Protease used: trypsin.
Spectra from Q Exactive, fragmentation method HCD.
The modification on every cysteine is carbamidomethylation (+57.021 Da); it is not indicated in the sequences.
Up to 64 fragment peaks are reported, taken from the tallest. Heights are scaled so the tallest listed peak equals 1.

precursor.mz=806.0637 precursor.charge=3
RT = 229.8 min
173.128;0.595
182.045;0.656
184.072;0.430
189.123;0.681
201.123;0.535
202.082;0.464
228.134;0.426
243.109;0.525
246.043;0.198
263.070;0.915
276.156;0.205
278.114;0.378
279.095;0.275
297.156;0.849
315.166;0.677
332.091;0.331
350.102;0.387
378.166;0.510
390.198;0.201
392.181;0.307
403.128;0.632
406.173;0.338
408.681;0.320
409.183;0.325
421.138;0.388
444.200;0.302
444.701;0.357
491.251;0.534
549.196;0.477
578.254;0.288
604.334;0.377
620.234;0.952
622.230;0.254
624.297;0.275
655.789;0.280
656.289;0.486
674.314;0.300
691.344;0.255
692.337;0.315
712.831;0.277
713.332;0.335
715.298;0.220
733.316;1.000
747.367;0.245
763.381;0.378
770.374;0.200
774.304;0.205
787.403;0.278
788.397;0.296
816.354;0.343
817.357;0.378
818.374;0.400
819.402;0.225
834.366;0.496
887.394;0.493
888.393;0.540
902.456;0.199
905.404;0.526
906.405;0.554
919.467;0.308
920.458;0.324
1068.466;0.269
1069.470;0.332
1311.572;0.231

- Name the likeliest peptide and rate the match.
  DM[Oxidation]SAQALTAYNQLLDYVINSLG - 99%

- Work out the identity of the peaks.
  733.316 -> b7 | 620.234 -> b6 | 263.070 -> b2 | 297.156 -> int INS-H2O | 189.123 -> y2 | 315.166 -> int INS | 403.128 -> b4-H2O | 906.405 -> b9 isotope | 888.393 -> b9-H2O isotope | 491.251 -> int LDYV | 905.404 -> b9 | 378.166 -> int DYV | 834.366 -> b8 | 887.394 -> b9-H2O | 549.196 -> b5 | 421.138 -> b4 | 350.102 -> b3 | 816.354 -> b8-H2O | 406.173 -> int YNQ | 1069.470 -> b10 isotope | 332.091 -> b3-H2O | 392.181 -> int LDY | 1068.466 -> b10 | 276.156 -> y3 | 390.198 -> y4

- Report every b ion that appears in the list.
  b2, b3, b4, b5, b6, b7, b8, b9 and b10.